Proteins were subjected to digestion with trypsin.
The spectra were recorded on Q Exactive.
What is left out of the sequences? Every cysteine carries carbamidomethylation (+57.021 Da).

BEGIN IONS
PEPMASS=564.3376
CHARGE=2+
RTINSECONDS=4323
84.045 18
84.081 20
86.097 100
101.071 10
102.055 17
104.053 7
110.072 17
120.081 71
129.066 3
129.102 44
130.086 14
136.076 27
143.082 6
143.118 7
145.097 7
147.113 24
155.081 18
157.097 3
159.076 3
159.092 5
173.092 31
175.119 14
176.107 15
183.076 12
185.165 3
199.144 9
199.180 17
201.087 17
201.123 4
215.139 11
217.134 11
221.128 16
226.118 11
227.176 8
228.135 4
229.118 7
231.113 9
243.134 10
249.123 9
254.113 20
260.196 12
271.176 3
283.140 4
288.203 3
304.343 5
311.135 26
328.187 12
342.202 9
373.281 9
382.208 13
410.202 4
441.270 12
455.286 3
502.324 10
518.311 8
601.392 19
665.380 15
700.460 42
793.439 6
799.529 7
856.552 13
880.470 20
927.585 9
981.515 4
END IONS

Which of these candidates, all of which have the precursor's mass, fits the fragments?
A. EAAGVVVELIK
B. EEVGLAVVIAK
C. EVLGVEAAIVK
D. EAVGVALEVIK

A, peptide EAAGVVVELIK.

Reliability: 0.99
What each peak is: immonium E-H2O at 84.045; immonium K-NH3 at 84.081; immonium L/I at 86.097; int. AG-CO at 101.071; a1+ at 102.055; int. AG at 129.066; y1-H2O+ at 129.102; y1-NH3+ at 130.086; int. AA at 143.082; y1+ at 147.113; int. GV at 157.097; a2+ at 173.092; b2-H2O+ at 183.076; int. VV at 199.144; int. LI-CO at 199.180; b2+ at 201.087; int. VE-CO at 201.123; int. EL-CO at 215.139; int. LI at 227.176; int. AGV at 228.135; int. VE at 229.118; int. EL at 243.134; b3-H2O+ at 254.113; y2+ at 260.196; b4-H2O+ at 311.135; int. VVE at 328.187; int. VEL at 342.202; y3+ at 373.281; b5-H2O+ at 410.202; int. VVEL at 441.270; int. VELI at 455.286; y4+ at 502.324; y5+ at 601.392; y6+ at 700.460; y7+ at 799.529; y8+ at 856.552; y9+ at 927.585